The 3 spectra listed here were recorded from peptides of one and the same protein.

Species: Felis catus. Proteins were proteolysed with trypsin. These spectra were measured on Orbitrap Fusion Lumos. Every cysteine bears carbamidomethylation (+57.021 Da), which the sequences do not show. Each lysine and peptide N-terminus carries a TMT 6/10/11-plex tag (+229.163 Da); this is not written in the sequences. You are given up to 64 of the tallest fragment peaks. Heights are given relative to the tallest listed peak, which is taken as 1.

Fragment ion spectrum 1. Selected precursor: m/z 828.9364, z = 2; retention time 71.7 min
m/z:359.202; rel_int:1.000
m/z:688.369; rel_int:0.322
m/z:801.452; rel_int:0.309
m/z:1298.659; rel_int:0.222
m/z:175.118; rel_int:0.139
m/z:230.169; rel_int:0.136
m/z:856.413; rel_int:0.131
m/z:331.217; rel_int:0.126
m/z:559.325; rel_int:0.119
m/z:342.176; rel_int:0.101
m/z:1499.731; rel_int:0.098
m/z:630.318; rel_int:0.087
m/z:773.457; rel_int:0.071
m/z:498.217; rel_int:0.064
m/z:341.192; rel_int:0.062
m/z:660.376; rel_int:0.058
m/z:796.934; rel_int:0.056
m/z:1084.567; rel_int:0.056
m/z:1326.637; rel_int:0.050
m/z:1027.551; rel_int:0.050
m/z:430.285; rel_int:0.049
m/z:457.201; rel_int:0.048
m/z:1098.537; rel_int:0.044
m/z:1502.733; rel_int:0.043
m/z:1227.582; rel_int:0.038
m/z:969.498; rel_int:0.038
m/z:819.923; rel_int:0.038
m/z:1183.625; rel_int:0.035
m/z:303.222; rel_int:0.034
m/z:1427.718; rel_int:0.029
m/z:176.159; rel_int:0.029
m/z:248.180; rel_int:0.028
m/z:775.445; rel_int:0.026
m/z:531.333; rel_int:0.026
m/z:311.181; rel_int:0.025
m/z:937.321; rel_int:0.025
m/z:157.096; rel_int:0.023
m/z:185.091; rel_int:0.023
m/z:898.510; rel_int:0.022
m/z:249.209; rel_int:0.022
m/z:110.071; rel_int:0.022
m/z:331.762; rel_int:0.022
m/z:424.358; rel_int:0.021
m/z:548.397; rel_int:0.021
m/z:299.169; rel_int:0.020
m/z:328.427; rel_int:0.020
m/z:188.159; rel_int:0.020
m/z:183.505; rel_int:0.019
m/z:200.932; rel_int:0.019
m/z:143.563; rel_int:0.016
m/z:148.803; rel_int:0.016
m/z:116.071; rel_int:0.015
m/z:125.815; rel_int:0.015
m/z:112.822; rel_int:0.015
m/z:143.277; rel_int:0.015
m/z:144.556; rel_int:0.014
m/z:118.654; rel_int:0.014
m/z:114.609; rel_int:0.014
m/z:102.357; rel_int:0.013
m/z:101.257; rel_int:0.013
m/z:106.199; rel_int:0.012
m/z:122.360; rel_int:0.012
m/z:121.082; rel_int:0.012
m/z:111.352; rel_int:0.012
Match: TVEELPEGVDPSR (99%)
Peak labels:
m/z:359.202; rel_int:1.000; label:y(3)
m/z:688.369; rel_int:0.322; label:b(4)
m/z:801.452; rel_int:0.309; label:b(5)
m/z:1298.659; rel_int:0.222; label:b(10)
m/z:175.118; rel_int:0.139; label:y(1)
m/z:230.169; rel_int:0.136; label:cleaved tag
m/z:856.413; rel_int:0.131; label:y(8)
m/z:331.217; rel_int:0.126; label:b(1)
m/z:559.325; rel_int:0.119; label:b(3)
m/z:342.176; rel_int:0.101; label:y(3)-17
m/z:1499.731; rel_int:0.098; label:unknown
m/z:630.318; rel_int:0.087; label:y(6)
m/z:773.457; rel_int:0.071; label:a(5)
m/z:498.217; rel_int:0.064; label:int PEGVD
m/z:341.192; rel_int:0.062; label:y(3)-18
m/z:660.376; rel_int:0.058; label:a(4)
m/z:796.934; rel_int:0.056; label:unknown
m/z:1084.567; rel_int:0.056; label:b(8)
m/z:1326.637; rel_int:0.050; label:y(12)
m/z:1027.551; rel_int:0.050; label:b(7)
m/z:430.285; rel_int:0.049; label:b(2)
m/z:457.201; rel_int:0.048; label:y(4)-17
m/z:1098.537; rel_int:0.044; label:y(10)
m/z:1502.733; rel_int:0.043; label:unknown
m/z:1227.582; rel_int:0.038; label:y(11)
m/z:969.498; rel_int:0.038; label:y(9)
m/z:819.923; rel_int:0.038; label:prec-18^2
m/z:1183.625; rel_int:0.035; label:b(9)
m/z:303.222; rel_int:0.034; label:a(1)
m/z:1427.718; rel_int:0.029; label:unknown
m/z:176.159; rel_int:0.029; label:unknown
m/z:248.180; rel_int:0.028; label:unknown
m/z:775.445; rel_int:0.026; label:unknown
m/z:531.333; rel_int:0.026; label:a(3)
m/z:311.181; rel_int:0.025; label:unknown
m/z:937.321; rel_int:0.025; label:unknown
m/z:157.096; rel_int:0.023; label:int GV
m/z:185.091; rel_int:0.023; label:int PS
m/z:898.510; rel_int:0.022; label:b(6)
m/z:249.209; rel_int:0.022; label:unknown
m/z:110.071; rel_int:0.022; label:unknown
m/z:331.762; rel_int:0.022; label:unknown
m/z:424.358; rel_int:0.021; label:unknown
m/z:548.397; rel_int:0.021; label:unknown
m/z:299.169; rel_int:0.020; label:unknown
m/z:328.427; rel_int:0.020; label:unknown
m/z:188.159; rel_int:0.020; label:unknown
m/z:183.505; rel_int:0.019; label:unknown
m/z:200.932; rel_int:0.019; label:unknown
m/z:143.563; rel_int:0.016; label:unknown
m/z:148.803; rel_int:0.016; label:unknown
m/z:116.071; rel_int:0.015; label:unknown
m/z:125.815; rel_int:0.015; label:unknown
m/z:112.822; rel_int:0.015; label:unknown
m/z:143.277; rel_int:0.015; label:unknown
m/z:144.556; rel_int:0.014; label:unknown
m/z:118.654; rel_int:0.014; label:unknown
m/z:114.609; rel_int:0.014; label:unknown
m/z:102.357; rel_int:0.013; label:unknown
m/z:101.257; rel_int:0.013; label:unknown
m/z:106.199; rel_int:0.012; label:unknown
m/z:122.360; rel_int:0.012; label:unknown
m/z:121.082; rel_int:0.012; label:unknown
m/z:111.352; rel_int:0.012; label:unknown

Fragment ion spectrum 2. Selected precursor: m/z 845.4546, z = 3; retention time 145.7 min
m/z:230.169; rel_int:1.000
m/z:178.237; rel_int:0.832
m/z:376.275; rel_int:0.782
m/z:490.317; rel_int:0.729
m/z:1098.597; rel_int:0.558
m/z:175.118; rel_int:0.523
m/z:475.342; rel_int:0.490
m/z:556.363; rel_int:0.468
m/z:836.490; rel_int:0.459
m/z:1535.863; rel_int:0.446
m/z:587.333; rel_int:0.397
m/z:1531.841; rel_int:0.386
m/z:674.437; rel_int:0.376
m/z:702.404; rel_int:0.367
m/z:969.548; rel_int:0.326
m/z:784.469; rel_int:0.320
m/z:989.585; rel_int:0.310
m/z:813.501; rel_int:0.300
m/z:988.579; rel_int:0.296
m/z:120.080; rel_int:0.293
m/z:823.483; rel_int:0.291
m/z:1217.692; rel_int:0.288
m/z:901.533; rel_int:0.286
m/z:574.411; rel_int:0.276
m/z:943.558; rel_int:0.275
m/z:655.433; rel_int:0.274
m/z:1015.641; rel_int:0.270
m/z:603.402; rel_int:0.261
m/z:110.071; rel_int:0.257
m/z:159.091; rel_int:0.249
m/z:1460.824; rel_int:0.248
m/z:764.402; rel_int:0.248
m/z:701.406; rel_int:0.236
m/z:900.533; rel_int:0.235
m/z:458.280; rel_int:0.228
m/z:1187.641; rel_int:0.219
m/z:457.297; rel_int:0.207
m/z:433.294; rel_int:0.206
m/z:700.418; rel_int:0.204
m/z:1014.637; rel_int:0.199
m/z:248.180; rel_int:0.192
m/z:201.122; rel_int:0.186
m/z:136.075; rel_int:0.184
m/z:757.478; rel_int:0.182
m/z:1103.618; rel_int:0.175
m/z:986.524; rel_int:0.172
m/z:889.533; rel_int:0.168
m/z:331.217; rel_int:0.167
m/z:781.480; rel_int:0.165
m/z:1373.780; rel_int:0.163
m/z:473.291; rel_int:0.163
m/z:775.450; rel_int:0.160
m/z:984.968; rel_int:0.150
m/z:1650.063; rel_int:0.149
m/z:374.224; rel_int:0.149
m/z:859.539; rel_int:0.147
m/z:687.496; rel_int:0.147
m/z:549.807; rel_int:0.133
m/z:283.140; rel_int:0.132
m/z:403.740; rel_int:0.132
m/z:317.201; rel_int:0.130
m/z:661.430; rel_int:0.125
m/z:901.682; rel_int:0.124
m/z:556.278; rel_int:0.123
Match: QVVVEGQEPANFWM(+15.99)ALGGK (99%)
Peak labels:
m/z:230.169; rel_int:1.000; label:cleaved tag
m/z:178.237; rel_int:0.832; label:unknown
m/z:376.275; rel_int:0.782; label:y(1)
m/z:490.317; rel_int:0.729; label:y(3)
m/z:1098.597; rel_int:0.558; label:b(8)
m/z:175.118; rel_int:0.523; label:unknown
m/z:475.342; rel_int:0.490; label:unknown
m/z:556.363; rel_int:0.468; label:b(3)
m/z:836.490; rel_int:0.459; label:unknown
m/z:1535.863; rel_int:0.446; label:unknown
m/z:587.333; rel_int:0.397; label:unknown
m/z:1531.841; rel_int:0.386; label:unknown
m/z:674.437; rel_int:0.376; label:y(5)
m/z:702.404; rel_int:0.367; label:unknown
m/z:969.548; rel_int:0.326; label:b(7)
m/z:784.469; rel_int:0.320; label:b(5)
m/z:989.585; rel_int:0.310; label:unknown
m/z:813.501; rel_int:0.300; label:unknown
m/z:988.579; rel_int:0.296; label:unknown
m/z:120.080; rel_int:0.293; label:F immonium
m/z:823.483; rel_int:0.291; label:b(6)-18
m/z:1217.692; rel_int:0.288; label:unknown
m/z:901.533; rel_int:0.286; label:unknown
m/z:574.411; rel_int:0.276; label:unknown
m/z:943.558; rel_int:0.275; label:y(7)-64
m/z:655.433; rel_int:0.274; label:b(4)
m/z:1015.641; rel_int:0.270; label:unknown
m/z:603.402; rel_int:0.261; label:y(4)
m/z:110.071; rel_int:0.257; label:unknown
m/z:159.091; rel_int:0.249; label:W immonium
m/z:1460.824; rel_int:0.248; label:unknown
m/z:764.402; rel_int:0.248; label:unknown
m/z:701.406; rel_int:0.236; label:unknown
m/z:900.533; rel_int:0.235; label:unknown
m/z:458.280; rel_int:0.228; label:unknown
m/z:1187.641; rel_int:0.219; label:unknown
m/z:457.297; rel_int:0.207; label:b(2)
m/z:433.294; rel_int:0.206; label:y(2)
m/z:700.418; rel_int:0.204; label:unknown
m/z:1014.637; rel_int:0.199; label:unknown
m/z:248.180; rel_int:0.192; label:unknown
m/z:201.122; rel_int:0.186; label:unknown
m/z:136.075; rel_int:0.184; label:unknown
m/z:757.478; rel_int:0.182; label:y(6)-64
m/z:1103.618; rel_int:0.175; label:unknown
m/z:986.524; rel_int:0.172; label:unknown
m/z:889.533; rel_int:0.168; label:unknown
m/z:331.217; rel_int:0.167; label:unknown
m/z:781.480; rel_int:0.165; label:unknown
m/z:1373.780; rel_int:0.163; label:unknown
m/z:473.291; rel_int:0.163; label:y(3)-17
m/z:775.450; rel_int:0.160; label:unknown
m/z:984.968; rel_int:0.150; label:unknown
m/z:1650.063; rel_int:0.149; label:unknown
m/z:374.224; rel_int:0.149; label:unknown
m/z:859.539; rel_int:0.147; label:unknown
m/z:687.496; rel_int:0.147; label:unknown
m/z:549.807; rel_int:0.133; label:unknown
m/z:283.140; rel_int:0.132; label:int PAN
m/z:403.740; rel_int:0.132; label:unknown
m/z:317.201; rel_int:0.130; label:unknown
m/z:661.430; rel_int:0.125; label:unknown
m/z:901.682; rel_int:0.124; label:unknown
m/z:556.278; rel_int:0.123; label:unknown

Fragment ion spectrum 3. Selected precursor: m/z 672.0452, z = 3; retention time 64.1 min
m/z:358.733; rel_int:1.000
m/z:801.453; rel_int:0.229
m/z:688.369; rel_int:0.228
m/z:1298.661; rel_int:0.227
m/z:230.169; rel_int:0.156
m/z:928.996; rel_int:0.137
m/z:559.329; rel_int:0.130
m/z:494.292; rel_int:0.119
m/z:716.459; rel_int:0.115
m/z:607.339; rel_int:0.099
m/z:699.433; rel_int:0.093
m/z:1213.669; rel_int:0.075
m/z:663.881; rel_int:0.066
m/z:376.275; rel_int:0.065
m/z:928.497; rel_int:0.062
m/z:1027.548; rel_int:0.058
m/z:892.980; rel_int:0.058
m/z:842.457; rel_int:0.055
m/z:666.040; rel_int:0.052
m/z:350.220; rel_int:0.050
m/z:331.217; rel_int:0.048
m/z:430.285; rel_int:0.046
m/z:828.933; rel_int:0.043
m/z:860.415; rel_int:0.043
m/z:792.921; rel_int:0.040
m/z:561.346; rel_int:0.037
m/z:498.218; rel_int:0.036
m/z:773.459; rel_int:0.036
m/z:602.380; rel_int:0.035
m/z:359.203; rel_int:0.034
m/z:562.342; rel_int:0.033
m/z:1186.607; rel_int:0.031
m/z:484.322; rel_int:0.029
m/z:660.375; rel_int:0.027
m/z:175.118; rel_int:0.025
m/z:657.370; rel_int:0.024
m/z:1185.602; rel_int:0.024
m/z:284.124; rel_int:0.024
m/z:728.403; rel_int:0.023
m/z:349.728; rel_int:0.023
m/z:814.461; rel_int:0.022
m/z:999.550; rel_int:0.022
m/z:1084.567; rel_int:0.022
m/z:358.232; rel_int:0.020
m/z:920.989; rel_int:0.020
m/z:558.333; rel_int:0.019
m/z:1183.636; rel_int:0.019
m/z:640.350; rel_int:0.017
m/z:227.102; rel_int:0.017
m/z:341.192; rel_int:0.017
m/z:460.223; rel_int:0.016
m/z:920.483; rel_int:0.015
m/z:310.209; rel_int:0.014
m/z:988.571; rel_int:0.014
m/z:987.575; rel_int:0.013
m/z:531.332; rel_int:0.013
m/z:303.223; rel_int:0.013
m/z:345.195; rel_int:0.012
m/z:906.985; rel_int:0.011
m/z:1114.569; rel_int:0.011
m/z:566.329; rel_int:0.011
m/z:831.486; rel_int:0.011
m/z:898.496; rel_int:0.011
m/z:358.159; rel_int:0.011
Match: TVEELPEGVDPSRK (99%)
Peak labels:
m/z:358.733; rel_int:1.000; label:y(4)^2
m/z:801.453; rel_int:0.229; label:b(5)
m/z:688.369; rel_int:0.228; label:b(4)
m/z:1298.661; rel_int:0.227; label:b(10)
m/z:230.169; rel_int:0.156; label:cleaved tag
m/z:928.996; rel_int:0.137; label:unknown
m/z:559.329; rel_int:0.130; label:b(3)
m/z:494.292; rel_int:0.119; label:y(7)^2
m/z:716.459; rel_int:0.115; label:y(4)
m/z:607.339; rel_int:0.099; label:y(9)^2
m/z:699.433; rel_int:0.093; label:y(4)-17
m/z:1213.669; rel_int:0.075; label:y(9)
m/z:663.881; rel_int:0.066; label:y(10)^2
m/z:376.275; rel_int:0.065; label:y(1)
m/z:928.497; rel_int:0.062; label:unknown
m/z:1027.548; rel_int:0.058; label:b(7)
m/z:892.980; rel_int:0.058; label:unknown
m/z:842.457; rel_int:0.055; label:y(13)^2
m/z:666.040; rel_int:0.052; label:prec-18^3
m/z:350.220; rel_int:0.050; label:y(4)-17^2
m/z:331.217; rel_int:0.048; label:b(1)
m/z:430.285; rel_int:0.046; label:b(2)
m/z:828.933; rel_int:0.043; label:unknown
m/z:860.415; rel_int:0.043; label:unknown
m/z:792.921; rel_int:0.040; label:y(12)^2
m/z:561.346; rel_int:0.037; label:unknown
m/z:498.218; rel_int:0.036; label:int PEGVD
m/z:773.459; rel_int:0.036; label:a(5)
m/z:602.380; rel_int:0.035; label:y(3)-17
m/z:359.203; rel_int:0.034; label:unknown
m/z:562.342; rel_int:0.033; label:unknown
m/z:1186.607; rel_int:0.031; label:unknown
m/z:484.322; rel_int:0.029; label:unknown
m/z:660.375; rel_int:0.027; label:a(4)
m/z:175.118; rel_int:0.025; label:unknown
m/z:657.370; rel_int:0.024; label:unknown
m/z:1185.602; rel_int:0.024; label:unknown
m/z:284.124; rel_int:0.024; label:int PEG
m/z:728.403; rel_int:0.023; label:y(11)^2
m/z:349.728; rel_int:0.023; label:y(4)-18^2
m/z:814.461; rel_int:0.022; label:y(5)-17
m/z:999.550; rel_int:0.022; label:a(7)
m/z:1084.567; rel_int:0.022; label:b(8)
m/z:358.232; rel_int:0.020; label:unknown
m/z:920.989; rel_int:0.020; label:unknown
m/z:558.333; rel_int:0.019; label:unknown
m/z:1183.636; rel_int:0.019; label:b(9)
m/z:640.350; rel_int:0.017; label:unknown
m/z:227.102; rel_int:0.017; label:int PE
m/z:341.192; rel_int:0.017; label:int PSR
m/z:460.223; rel_int:0.016; label:unknown
m/z:920.483; rel_int:0.015; label:unknown
m/z:310.209; rel_int:0.014; label:y(3)^2
m/z:988.571; rel_int:0.014; label:y(7) iso1
m/z:987.575; rel_int:0.013; label:y(7)
m/z:531.332; rel_int:0.013; label:a(3)
m/z:303.223; rel_int:0.013; label:a(1)
m/z:345.195; rel_int:0.012; label:unknown
m/z:906.985; rel_int:0.011; label:unknown
m/z:1114.569; rel_int:0.011; label:unknown
m/z:566.329; rel_int:0.011; label:unknown
m/z:831.486; rel_int:0.011; label:y(5)
m/z:898.496; rel_int:0.011; label:unknown
m/z:358.159; rel_int:0.011; label:int VEE

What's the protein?
Villin-1 (VIL1, A0ABI7YPH3).

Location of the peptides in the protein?
QVVVEGQEPANFWMALGGK (583-601), TVEELPEGVDPSR (776-788), TVEELPEGVDPSRK (776-789).

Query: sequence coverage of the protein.
They account for 33 of the protein's 827 residues (4%).